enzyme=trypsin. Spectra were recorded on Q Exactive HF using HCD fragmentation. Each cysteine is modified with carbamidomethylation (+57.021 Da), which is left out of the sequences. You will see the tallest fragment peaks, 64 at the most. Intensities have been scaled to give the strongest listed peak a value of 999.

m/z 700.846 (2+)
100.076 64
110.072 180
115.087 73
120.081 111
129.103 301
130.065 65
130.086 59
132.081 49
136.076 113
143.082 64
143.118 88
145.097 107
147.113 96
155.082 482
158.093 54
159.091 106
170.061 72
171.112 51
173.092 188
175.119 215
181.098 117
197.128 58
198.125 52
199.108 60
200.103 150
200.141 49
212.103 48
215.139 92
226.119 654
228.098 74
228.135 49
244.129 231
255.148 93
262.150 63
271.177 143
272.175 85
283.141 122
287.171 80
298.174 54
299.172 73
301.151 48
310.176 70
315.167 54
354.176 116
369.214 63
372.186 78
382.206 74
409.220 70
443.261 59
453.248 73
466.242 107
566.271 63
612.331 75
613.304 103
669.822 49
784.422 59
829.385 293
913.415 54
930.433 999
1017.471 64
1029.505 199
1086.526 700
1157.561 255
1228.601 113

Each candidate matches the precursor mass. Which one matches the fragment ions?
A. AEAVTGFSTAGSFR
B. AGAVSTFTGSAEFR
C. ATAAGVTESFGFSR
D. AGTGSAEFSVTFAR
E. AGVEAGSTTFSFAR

Answer: C
Matched b and y ions per candidate: 3 for A, 3 for B, 14 for C, 1 for D and 2 for E.

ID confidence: 99%
Identified fragments:
175.119  y1
262.150  y2
409.220  y3
466.242  y4
829.385  y7
930.433  y8
1029.505  y9
1086.526  y10
1157.561  y11
1228.601  y12
173.092  b2
244.129  b3
315.167  b4
372.186  b5
158.093  y1-NH3
913.415  y8-NH3
155.082  b2-H2O
226.119  b3-H2O
354.176  b5-H2O
453.248  b6-H2O
145.097  a2
287.171  a4
115.087  int(AA-CO)
143.082  int(AA)
200.103  int(AAG)
228.135  int(AGV)
299.172  int(AAGV)
301.151  int(TAAG)
120.081  immonium F